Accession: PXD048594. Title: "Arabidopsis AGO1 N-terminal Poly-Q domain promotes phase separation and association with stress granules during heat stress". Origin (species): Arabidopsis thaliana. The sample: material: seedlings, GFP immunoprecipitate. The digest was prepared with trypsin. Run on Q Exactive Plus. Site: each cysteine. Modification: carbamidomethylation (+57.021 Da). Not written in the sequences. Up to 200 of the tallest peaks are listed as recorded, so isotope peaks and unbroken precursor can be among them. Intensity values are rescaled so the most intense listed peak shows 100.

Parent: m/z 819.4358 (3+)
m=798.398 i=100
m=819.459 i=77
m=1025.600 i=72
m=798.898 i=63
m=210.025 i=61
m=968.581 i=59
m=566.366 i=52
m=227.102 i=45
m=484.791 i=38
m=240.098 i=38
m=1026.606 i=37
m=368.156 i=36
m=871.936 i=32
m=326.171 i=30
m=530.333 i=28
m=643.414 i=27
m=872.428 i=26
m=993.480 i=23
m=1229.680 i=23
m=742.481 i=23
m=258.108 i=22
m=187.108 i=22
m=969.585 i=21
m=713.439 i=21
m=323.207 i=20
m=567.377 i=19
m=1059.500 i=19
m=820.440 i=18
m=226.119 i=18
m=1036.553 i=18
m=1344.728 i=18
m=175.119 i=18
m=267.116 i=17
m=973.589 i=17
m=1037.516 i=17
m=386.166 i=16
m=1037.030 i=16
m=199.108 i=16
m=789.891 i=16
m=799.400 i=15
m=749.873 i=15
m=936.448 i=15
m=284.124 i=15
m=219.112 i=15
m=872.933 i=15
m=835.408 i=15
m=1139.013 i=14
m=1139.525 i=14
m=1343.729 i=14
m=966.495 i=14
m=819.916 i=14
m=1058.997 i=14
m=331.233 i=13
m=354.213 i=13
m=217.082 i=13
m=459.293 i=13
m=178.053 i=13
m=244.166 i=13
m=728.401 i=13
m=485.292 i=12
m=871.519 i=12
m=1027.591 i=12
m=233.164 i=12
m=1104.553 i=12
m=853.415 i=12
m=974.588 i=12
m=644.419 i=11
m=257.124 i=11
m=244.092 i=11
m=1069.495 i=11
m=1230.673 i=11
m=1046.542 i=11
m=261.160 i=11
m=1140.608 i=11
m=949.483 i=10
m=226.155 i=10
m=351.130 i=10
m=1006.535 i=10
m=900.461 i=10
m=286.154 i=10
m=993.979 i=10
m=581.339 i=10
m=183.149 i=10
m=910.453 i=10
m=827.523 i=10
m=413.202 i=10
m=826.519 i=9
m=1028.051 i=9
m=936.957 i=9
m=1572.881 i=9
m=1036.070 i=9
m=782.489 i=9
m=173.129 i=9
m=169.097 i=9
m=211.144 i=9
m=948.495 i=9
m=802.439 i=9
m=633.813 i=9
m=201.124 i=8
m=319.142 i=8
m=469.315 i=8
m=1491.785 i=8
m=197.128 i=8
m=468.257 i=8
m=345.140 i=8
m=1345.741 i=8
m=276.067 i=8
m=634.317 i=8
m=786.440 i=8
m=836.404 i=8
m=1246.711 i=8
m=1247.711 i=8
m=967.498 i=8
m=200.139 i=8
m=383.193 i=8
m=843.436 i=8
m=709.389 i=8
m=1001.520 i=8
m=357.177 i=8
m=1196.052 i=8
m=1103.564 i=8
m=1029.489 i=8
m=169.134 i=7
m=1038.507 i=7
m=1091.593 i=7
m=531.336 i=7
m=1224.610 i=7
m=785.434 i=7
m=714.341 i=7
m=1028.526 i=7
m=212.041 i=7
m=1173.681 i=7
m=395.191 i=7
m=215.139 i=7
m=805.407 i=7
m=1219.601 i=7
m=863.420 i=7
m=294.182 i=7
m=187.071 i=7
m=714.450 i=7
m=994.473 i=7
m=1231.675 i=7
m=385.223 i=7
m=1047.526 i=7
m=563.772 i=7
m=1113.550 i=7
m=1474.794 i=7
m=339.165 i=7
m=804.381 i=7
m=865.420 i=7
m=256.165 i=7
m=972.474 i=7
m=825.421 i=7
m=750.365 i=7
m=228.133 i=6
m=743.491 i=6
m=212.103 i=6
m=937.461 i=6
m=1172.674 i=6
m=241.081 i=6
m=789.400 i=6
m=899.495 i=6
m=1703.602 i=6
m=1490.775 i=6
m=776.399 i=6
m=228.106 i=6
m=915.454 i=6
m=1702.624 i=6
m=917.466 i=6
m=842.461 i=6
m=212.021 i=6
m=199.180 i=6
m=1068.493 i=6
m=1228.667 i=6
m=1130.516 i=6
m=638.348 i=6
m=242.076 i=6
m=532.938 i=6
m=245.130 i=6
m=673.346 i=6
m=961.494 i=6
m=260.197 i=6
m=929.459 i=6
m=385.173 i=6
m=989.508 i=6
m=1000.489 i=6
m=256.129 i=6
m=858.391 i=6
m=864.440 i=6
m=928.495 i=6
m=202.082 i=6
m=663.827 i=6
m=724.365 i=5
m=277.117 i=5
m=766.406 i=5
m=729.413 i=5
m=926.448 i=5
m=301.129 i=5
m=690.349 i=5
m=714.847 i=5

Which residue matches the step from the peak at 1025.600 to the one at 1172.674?
The difference is 147.074, which corresponds to phenylalanine (F), residue mass 147.068.

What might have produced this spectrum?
{"EQQPQKNIFNGFGPEVIAQALK": "99%"}

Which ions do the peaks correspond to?
b2-H2O: 240.098
b2-NH3: 241.081
b2: 258.108
y2: 260.197
int. GPE: 284.124
int. FNG: 319.142
int. PEV: 326.171
y3: 331.233
int. PQK: 354.213
b3-H2O: 368.156
int. GPEV: 383.193
b3: 386.166
y4: 459.293
int. PQKN: 468.257
y9^2: 484.791
y9^2 13C: 485.292
y5: 530.333
y5 13C: 531.336
int. PQKNI: 581.339
b11-H2O^2: 633.813
b11-H2O^2 13C: 634.317
int. PEVIAQ: 638.348
y6: 643.414
y6 13C: 644.419
y7: 742.481
y7 13C: 743.491
y15^2: 802.439
a7: 825.421
b7-H2O: 835.408
b7-H2O 13C: 836.404
b7: 853.415
y8: 871.519
b8-H2O: 948.495
b8-NH3: 949.483
b8: 966.495
b8 13C: 967.498
y9: 968.581
y9 13C: 969.585
y10: 1025.600
y10 13C: 1026.606
y19^2: 1036.070
y20-NH3^2: 1091.593
b9: 1113.550
y11: 1172.674
y11 13C: 1173.681
y12: 1229.680
y12 13C: 1230.673
y12 13C2: 1231.675
y13: 1343.729
y13 13C: 1344.728
y13 13C2: 1345.741
y14: 1490.775
y14 13C: 1491.785